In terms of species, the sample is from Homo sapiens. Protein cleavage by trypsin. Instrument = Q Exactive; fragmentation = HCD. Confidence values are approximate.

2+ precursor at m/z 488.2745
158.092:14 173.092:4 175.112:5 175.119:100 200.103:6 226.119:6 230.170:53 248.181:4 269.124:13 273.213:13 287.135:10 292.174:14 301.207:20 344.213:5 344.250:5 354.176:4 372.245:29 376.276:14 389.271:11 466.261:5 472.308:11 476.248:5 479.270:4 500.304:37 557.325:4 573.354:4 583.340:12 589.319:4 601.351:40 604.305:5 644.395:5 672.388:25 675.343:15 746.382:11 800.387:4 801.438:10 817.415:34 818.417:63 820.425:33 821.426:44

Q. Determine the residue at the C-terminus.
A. Arginine (R).

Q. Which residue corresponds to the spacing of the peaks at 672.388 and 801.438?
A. The match is glutamate (E): gap 129.050, residue mass 129.043.

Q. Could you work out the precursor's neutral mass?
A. 974.534 Da, i.e. (m/z − 1.00728) × 2.

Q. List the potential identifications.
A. (tmt)-AAQTAER
Confidence: confident

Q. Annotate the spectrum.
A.
ion	m/z
y1	175.12
y4	476.25
y5	604.31
y6	675.34
b1	301.21
b2	372.25
b3	500.30
b4	601.35
b5	672.39
b6	801.44
y1-NH3	158.09
y2-NH3	287.14
b4-H2O	583.34
a1	273.21
a2	344.25
a3	472.31
a4	573.35
a5	644.40
parent-H2O²⁺	479.27
int(TA)	173.09
int(AQ)	200.10
tag ion	230.17

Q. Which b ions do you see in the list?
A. b1, b2, b3, b4, b5 and b6.

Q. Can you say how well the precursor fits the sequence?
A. Taking 488.2747 as the calculated m/z, the error equals -0.4 ppm.

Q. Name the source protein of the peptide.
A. Cdc42-interacting protein 4 (TRIP10, Q15642), residues 151 to 157.

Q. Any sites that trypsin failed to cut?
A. Zero.